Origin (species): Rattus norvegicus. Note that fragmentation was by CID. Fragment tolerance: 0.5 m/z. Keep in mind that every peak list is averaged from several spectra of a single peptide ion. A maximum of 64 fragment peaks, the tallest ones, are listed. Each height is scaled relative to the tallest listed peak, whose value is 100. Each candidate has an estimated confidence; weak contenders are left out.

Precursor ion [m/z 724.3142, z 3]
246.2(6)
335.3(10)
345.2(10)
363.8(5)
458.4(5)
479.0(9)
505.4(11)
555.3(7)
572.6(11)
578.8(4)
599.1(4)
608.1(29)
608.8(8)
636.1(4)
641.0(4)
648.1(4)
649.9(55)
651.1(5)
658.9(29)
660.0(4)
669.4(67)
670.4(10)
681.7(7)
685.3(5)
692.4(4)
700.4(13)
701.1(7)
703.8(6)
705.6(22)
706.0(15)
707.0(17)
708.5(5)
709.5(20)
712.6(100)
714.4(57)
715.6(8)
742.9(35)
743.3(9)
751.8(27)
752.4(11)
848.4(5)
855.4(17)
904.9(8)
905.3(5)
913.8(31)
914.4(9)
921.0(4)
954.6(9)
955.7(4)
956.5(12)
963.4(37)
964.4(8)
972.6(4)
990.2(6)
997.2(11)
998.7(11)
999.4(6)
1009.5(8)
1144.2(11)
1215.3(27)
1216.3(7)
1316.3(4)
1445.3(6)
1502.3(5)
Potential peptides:
#1 YGDSEFTVQSTTGHCVHM(+15.99)R - toss-up
Ion assignments: 479.0 y8^2; 505.4 b9-18^2; 572.6 y10^2; 608.1 b11^2; 649.9 b12-18^2; 658.9 b12^2; 855.4 y7; 956.5 y8; 998.7 b18^2; 1144.2 y10; 1215.3 b11; 1216.3 b11+i; 1316.3 b12